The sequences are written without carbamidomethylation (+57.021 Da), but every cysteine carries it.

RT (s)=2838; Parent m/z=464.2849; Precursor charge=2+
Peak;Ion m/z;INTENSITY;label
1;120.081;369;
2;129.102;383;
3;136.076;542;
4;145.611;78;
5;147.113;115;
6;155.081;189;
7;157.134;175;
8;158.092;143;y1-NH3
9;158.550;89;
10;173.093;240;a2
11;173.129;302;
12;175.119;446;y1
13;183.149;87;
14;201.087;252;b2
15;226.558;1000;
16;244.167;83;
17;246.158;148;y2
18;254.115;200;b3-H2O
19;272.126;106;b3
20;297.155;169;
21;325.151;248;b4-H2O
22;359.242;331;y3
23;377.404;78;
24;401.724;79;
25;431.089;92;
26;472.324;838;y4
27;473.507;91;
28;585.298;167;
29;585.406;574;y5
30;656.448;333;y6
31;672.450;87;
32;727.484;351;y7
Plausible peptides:
1. EAAAILLAR, confident, 99%
Modified residues: none
Chemical formula: C41H74N12O12
Calculated monoisotopic mass: 926.5549 Da
Error: +0.4 ppm
Share of listed intensity explained: 50%
Bonds covered: 7 of 8
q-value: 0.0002
From protein: Uncharacterized protein (FOMPIDRAFT_1027415, S8G4S6)

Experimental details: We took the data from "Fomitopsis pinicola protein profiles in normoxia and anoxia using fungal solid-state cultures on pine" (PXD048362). Source organism: Fomitopsis pinicola. Digestion: trypsin. Spectrometer: Orbitrap Exploris 480.